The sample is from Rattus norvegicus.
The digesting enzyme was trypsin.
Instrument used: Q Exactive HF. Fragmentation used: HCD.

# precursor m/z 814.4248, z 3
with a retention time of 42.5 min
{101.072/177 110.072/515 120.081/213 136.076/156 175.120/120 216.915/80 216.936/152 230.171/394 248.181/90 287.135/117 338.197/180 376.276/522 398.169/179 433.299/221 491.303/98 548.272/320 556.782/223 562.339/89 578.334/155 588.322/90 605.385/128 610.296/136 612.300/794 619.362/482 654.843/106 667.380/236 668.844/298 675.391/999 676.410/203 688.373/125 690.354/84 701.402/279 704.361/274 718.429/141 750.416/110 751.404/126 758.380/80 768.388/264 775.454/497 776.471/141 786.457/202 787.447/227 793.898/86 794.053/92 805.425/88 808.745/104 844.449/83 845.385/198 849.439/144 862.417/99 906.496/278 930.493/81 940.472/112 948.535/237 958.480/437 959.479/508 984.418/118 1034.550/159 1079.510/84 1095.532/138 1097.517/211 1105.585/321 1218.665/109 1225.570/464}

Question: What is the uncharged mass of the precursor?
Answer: That works out to 2440.253 Da: (m/z − 1.00728) × 3.

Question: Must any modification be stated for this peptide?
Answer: Yes; a TMT 6/10/11-plex tag on the N-terminus and a TMT 6/10/11-plex tag on K18.

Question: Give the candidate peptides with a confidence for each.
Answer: (tmt)-DSYYSIHQIAQMGVGEGK(tmt)
Estimated confidence: 0.99
Next best: none found

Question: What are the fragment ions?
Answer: 612.30 -> b(8)++, 376.28 -> y(1)+, 110.07 -> immonium H, 959.48 -> b(6)+ isotope, 775.45 -> y(6)+, 619.36 -> y(4)+, 958.48 -> b(6)+, 230.17 -> whole tag, 1105.59 -> y(9)+, 548.27 -> b(7)++, 668.84 -> b(9)++, 701.40 -> y(5)-NH3+, 906.50 -> y(7)+, 704.36 -> b(10)++, 768.39 -> b(11)++, 433.30 -> y(2)+, 845.39 -> b(5)+, 101.07 -> immonium Q, 1034.55 -> y(8)+, 136.08 -> immonium Y, 718.43 -> y(5)+, 1095.53 -> b(7)+, 940.47 -> b(15)++, 1218.67 -> y(10)+, 808.75 -> p-NH3+++, 862.42 -> b(13)++, 562.34 -> y(3)+